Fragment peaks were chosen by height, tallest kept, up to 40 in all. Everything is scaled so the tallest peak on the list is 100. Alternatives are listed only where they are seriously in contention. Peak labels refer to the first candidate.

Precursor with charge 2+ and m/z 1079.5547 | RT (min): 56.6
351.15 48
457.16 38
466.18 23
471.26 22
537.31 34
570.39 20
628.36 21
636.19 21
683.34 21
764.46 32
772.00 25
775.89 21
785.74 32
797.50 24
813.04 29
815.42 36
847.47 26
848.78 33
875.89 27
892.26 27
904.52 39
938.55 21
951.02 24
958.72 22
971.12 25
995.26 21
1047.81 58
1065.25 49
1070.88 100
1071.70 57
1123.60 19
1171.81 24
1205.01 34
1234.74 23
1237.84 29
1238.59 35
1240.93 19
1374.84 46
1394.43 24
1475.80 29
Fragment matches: y3 = 351.15; y4 = 466.18; y5 = 537.31; y6 = 636.19; y7 = 764.46; y10 = 1065.25; y12 = 1237.84; y13 = 1374.84; y14 = 1475.80; b4 = 457.16; b5 = 570.39; b6 = 683.34; b17^2 = 904.52; y17-H2O^2 = 892.26; precursor-H2O^2 = 1070.88
Call: EEVVLLTHGDSVDKVADGFK
How sure: 0.99
Close rivals: none in contention
Molecular formula: C95H152N24O33
Calculated mass: 2157.0954 Da
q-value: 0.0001
Protein: GMP synthase [glutamine-hydrolyzing] (GMPS, P49915)
Protein positions: 146-165
Species: Homo sapiens
Neutral mass: 2157.095 Da
Order taken from the database: E1-V4, G9-D10, S11-D13, G18-K20

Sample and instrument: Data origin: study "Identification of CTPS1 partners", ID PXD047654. This sample is of Homo sapiens origin. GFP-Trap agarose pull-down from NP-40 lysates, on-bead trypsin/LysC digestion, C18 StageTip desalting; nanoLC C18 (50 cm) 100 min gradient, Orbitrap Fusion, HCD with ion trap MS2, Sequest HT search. The sample: strain: HEK293T; material: cells; extract: GFP-Trap immunoprecipitate, on-bead tryptic digest. Digestion was done with trypsin. Fragmentation: HCD; instrument: Orbitrap Fusion. MS2 resolution: low (0.5 m/z tolerance).